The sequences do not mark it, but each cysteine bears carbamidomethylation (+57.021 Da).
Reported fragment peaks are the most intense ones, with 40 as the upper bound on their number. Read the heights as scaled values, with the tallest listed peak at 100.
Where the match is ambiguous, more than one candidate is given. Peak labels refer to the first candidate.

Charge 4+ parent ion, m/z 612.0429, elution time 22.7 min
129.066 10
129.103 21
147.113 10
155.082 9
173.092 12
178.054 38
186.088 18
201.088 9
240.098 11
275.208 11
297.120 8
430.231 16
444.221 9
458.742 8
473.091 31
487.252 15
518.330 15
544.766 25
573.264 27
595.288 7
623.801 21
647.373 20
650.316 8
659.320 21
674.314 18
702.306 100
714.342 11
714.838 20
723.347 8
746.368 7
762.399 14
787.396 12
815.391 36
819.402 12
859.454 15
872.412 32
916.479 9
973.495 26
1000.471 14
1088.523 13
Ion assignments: y1 at 147.113, y2 at 275.208, y5 at 518.330, y6 at 647.373, y7 at 762.399, y8 at 859.454, y8(2+) at 430.231, y9 at 916.479, y9(2+) at 458.742, y10 at 973.495, y10(2+) at 487.252, y11 at 1088.523, y11(2+) at 544.766, y12(2+) at 595.288, y13(2+) at 623.801, y14(2+) at 659.320, y15(2+) at 723.347, b4 at 444.221, b5 at 573.264, b6 at 702.306, b7 at 815.391, b8 at 872.412, b9 at 1000.471, y1-H2O at 129.103, y14-H2O(2+) at 650.316, y15-H2O(2+) at 714.342, y15-NH3(2+) at 714.838, a6 at 674.314, a7 at 787.396, internal-AG at 129.066, internal-GP at 155.082, internal-EA-CO at 173.092, internal-GQ at 186.088, internal-EA at 201.088
Rank 1: SREAEELGQQAGTN[Deamidated]GGPDQ[Deamidated]GSVKK
Reliability: 99%
Mods: deamidation on N14 and deamidation on Q19 | Molecular formula: C98H161N31O42 | Calculated mass: 2444.1415 Da | Matched intensity: 85% | Bonds covered: 18 of 23 | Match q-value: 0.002 | Protein: Gap junction alpha-8 protein (GJA8, P48165) | Location: 108-131 | Observed mass: 2444.142 Da | Stretches of unproven order: S1-A4, G20-V22

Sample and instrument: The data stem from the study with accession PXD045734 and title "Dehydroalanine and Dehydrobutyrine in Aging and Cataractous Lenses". The sample comes from Homo sapiens. Sample details: material: lens fiber cells; extract: urea-insoluble fraction. Enzyme used for proteolysis: trypsin. Instrument: Q Exactive; fragmentation: HCD.